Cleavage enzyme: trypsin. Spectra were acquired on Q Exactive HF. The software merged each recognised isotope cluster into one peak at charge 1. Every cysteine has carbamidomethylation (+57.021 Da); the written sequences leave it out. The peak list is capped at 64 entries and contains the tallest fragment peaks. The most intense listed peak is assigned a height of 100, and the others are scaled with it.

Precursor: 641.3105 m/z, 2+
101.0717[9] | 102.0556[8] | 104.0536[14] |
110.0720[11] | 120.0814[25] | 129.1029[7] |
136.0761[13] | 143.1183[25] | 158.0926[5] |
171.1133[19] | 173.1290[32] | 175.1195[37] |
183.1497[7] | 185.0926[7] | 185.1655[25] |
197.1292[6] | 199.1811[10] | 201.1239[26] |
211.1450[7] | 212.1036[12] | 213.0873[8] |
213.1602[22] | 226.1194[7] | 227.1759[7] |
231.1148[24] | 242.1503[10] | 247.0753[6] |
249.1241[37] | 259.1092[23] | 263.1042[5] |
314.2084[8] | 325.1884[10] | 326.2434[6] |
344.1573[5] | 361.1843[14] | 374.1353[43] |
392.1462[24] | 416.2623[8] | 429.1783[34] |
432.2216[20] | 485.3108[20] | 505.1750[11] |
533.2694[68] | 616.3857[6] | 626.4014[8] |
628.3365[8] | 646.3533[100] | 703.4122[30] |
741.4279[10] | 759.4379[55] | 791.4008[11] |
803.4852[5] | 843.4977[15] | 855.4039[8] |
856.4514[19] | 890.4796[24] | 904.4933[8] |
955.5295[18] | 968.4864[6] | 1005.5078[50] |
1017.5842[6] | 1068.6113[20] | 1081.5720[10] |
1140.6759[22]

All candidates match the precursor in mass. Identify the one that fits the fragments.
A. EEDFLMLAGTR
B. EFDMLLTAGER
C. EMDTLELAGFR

It is B, EFDMLLTAGER. Totals of matched b and y ions: 1 for A, 9 for B and 1 for C.

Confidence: near certain, 99%
Peaks accounted for: a1 = 102.0556, imm M = 104.0536, imm F = 120.0814, y1-NH3 = 158.0926, y1 = 175.1195, internal LL-CO = 199.1811, internal LL = 227.1759, internal DM = 247.0753, a2 = 249.1241, b2-H2O = 259.1092, internal FD = 263.1042, y3-NH3 = 344.1573, y3 = 361.1843, b3-H2O = 374.1353, b3 = 392.1462, y4 = 432.2216, b4-H2O = 505.1750, y5 = 533.2694, y6 = 646.3533, y7-H2O = 741.4279, y7 = 759.4379, y8 = 890.4796, y9 = 1005.5078